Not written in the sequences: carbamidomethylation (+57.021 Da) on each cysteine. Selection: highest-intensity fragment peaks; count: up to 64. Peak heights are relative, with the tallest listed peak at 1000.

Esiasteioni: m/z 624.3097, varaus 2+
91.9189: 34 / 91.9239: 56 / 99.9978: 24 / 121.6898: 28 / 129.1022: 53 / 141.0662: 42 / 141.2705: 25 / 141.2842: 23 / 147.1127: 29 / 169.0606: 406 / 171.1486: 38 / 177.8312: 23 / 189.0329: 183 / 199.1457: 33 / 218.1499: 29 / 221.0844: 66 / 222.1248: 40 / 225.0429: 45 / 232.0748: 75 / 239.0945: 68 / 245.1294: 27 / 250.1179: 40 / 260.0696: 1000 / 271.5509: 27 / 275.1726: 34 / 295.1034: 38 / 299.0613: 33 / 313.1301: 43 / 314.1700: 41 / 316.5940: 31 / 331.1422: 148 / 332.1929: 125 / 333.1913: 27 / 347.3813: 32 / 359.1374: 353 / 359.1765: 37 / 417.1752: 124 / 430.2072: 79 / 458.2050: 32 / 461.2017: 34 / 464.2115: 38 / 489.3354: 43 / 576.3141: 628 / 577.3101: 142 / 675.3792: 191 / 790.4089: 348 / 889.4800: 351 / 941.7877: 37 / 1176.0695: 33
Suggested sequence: [Formyl]-CAVVDVPFGGAK, probability 90%
Elemental formula: C55H86N14O17S
Mass error: +2.6 ppm
Cleavages seen: 10 of 11
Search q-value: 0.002
Fragment assignments: 129.1022 [y1-H2O+], 147.1127 [y1+], 171.1486 [internal VV-CO], 189.0329 [b1+], 199.1457 [internal VV], 218.1499 [y2+], 232.0748 [a2+], 245.1294 [internal PF], 260.0696 [b2+], 275.1726 [y3+], 314.1700 [internal VVD], 331.1422 [a3+], 332.1929 [y4+], 359.1374 [b3+], 430.2072 [internal PFGGA], 458.2050 [b4+], 576.3141 [y6+], 675.3792 [y7+], 790.4089 [y8+], 889.4800 [y9+]

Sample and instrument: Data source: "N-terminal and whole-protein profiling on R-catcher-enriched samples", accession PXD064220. Sample from Homo sapiens. Experimental condition: material: cell line lysate, R-catcher-enriched proteins; treatment: R-catcher pull-down (N-terminal arginylation binder); extract: whole-protein tryptic digest, high-pH RPLC fractionated; fraction: high-pH fraction 04. For digestion, trypsin was used. Spectra were recorded on Q Exactive using HCD fragmentation.